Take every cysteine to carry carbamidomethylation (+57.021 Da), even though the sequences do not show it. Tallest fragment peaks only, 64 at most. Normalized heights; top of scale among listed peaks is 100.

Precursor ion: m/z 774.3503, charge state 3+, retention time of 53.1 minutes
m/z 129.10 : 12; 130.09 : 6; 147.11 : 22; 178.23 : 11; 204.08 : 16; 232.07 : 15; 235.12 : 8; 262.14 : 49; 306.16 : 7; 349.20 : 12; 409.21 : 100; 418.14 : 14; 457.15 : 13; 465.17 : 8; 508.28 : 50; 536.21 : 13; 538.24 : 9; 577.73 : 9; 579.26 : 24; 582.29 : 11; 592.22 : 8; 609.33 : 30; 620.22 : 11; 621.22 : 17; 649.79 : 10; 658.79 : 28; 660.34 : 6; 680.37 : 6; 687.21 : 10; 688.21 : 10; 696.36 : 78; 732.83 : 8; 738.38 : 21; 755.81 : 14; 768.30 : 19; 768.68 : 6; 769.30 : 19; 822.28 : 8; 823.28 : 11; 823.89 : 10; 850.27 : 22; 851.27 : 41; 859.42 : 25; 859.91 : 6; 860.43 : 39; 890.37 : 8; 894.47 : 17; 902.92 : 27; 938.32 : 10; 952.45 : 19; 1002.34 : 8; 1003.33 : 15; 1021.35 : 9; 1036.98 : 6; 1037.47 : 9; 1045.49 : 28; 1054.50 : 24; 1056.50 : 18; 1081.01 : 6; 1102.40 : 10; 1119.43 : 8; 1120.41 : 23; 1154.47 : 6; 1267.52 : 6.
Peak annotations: none made
Match: unidentified

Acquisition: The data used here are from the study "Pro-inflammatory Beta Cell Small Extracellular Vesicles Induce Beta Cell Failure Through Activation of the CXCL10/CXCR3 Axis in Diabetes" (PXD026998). In terms of species, the sample is from Mus musculus. Experimental condition: strain: MIN6; material: small extracellular vesicles from beta cells. The digestion used trypsin. Instrument and fragmentation method: Orbitrap Fusion Lumos, HCD.